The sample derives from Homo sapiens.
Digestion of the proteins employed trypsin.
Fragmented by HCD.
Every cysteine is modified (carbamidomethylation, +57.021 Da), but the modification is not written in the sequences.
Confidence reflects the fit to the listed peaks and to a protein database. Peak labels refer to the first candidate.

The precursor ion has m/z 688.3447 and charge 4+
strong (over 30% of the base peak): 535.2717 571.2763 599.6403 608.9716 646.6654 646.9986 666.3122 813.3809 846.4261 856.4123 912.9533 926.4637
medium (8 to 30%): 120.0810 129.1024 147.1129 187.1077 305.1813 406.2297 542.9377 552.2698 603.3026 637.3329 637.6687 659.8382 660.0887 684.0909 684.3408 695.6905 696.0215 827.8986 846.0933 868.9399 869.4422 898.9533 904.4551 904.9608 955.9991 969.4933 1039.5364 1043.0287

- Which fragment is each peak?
  y1 +K: 147.1129
y3 +SA: 305.1813
y4 +T: 406.2297
y5 +E: 535.2717
y6 +M: 666.3122
y7 +F: 813.3809
y8 +I: 926.4637
y15++: 868.9399
y16++ +A: 904.4551
y22+++: 846.0933
b14++: 827.8986
b14+++: 552.2698
b15++ +G: 856.4123
b15+++: 571.2763
b16++ +L: 912.9533
b16+++: 608.9716
b17++ +I: 969.4933
b17+++: 646.6654
b18++ +F: 1043.0287
b18+++: 695.6905
y1-H2O: 129.1024
a2: 187.1077
precursor-NH3++++: 684.0909
immonium F: 120.0810
b17+++ M+1: 646.9986
precursor-NH3++++ M+1: 684.3408
b18+++ M+1: 696.0215
y22+++ M+1: 846.4261
y15++ M+1: 869.4422
y16++ M+1: 904.9608

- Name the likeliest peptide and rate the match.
  1. DVKREEGEAFAREHGLIFMETSAK (confidence 0.99)

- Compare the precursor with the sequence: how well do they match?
  Since the calculated m/z is 688.3446, the error works out to +0.1 ppm.

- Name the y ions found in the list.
  y1, y3, y4, y5, y6, y7, y8, y15, y16 and y22.